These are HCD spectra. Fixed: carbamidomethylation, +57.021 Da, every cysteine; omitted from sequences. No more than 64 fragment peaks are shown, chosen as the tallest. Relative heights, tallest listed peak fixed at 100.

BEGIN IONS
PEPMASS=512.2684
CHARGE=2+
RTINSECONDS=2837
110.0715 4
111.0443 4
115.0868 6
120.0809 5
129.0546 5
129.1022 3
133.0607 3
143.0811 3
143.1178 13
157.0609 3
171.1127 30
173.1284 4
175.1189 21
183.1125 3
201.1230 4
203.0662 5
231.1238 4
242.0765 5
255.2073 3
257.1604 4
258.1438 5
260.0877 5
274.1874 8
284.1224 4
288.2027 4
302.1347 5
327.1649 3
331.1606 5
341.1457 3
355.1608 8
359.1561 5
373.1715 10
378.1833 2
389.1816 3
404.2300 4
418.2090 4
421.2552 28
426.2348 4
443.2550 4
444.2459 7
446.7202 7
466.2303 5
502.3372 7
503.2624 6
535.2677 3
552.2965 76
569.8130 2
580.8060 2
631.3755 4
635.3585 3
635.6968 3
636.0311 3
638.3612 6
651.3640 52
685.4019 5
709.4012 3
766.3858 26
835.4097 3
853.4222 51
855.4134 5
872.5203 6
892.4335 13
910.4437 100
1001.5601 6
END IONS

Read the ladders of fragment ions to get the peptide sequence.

The neutral mass calculated from the precursor m/z 512.2684 and charge 2+ is 1022.522 Da.

The y-ion series, read from the C-terminus, with a start of 19.018 (water plus a proton):
y1 175.1189: +156.1011 = R
y2 274.1874: +99.0685 = V
y3 421.2552: +147.0678 = F
y4 552.2965: +131.0413 = M
y5 651.3640: +99.0675 = V
y6 766.3858: +115.0218 = D
y7 853.4222: +87.0364 = S
y8 910.4437: +57.0215 = G
Final y -> MH+: 113.09 = L/I

b ions: N-terminus first, starting mass one proton (1.007):
b2 171.1127: +170.1054 = a gap that fits A + V, or G + L/I (order open)
b3 258.1438: +87.0311 = S
b4 373.1715: +115.0277 = D

Sequence matched: LGSDVMFVR (theoretical mass 1022.522 Da). The mass differences alone cannot distinguish L from I.

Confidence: very high
Explained peaks: 910.4437 [y8], 552.2965 [y4], 651.3640 [y5], 853.4222 [y7], 171.1127 [b2], 421.2552 [y3], 766.3858 [y6], 175.1189 [y1], 143.1178 [a2], 892.4335 [y8-H2O], 373.1715 [b4], 355.1608 [b4-H2O], 274.1874 [y2], 446.7202 [y8-H2O++], 503.2624 [p-H2O++], 258.1438 [b3], 120.0809 [immonium F], 359.1561 [GSDV internal], 260.0877 [GSD internal], 242.0765 [GSD-H2O internal], 203.0662 [SD internal], 302.1347 [SDV internal], 257.1604 [y2-NH3], 404.2300 [y3-NH3], 418.2090 [y7-H2O++], 284.1224 [SDV-H2O internal], 835.4097 [y7-H2O], 535.2677 [y4-NH3], 378.1833 [VMF internal]